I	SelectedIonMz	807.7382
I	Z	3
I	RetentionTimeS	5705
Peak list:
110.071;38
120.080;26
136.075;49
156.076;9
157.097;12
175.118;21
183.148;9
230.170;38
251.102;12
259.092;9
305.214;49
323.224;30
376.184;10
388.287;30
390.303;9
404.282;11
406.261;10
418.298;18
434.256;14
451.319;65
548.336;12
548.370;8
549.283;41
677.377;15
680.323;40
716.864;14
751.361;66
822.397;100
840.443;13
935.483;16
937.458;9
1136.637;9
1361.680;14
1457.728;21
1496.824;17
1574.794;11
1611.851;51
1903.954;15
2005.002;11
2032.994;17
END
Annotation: 136.075: immonium Y | 157.097: internal VG | 259.092: internal EE | 305.214: intact tag | 406.261: a1 | 434.256: b1 | 548.336: internal K(tmtpro)D | 549.283: b2 | 677.377: internal EK(tmtpro)D | 680.323: b3 | 751.361: b4 | 822.397: b5 | 840.443: internal EK(tmtpro)DY | 935.483: b6 | 1496.824: b8 | 1611.851: b9 | 1903.954: b11 | 2005.002: a12 | 2032.994: b12
Match: (tmtpro)-EDMAALEK(tmtpro)DYEEVGVD
Match confidence: 99%
Modified residues: a TMTpro tag on the N-terminus and a TMTpro tag on K8; Chemical formula: C92[13C]14H167N19[15N]4O38S; Matched intensity: 58%; Bond coverage: 10 of 15; Neutral mass: 2420.193 Da; Cleavage: one end was not made by the enzyme

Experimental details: The sample under study is from Mus musculus. Sample details: material: chondrocytes; extract: total protein (unenriched); fraction: 10. Protease: trypsin. Mass spectrometer: Orbitrap Fusion Lumos.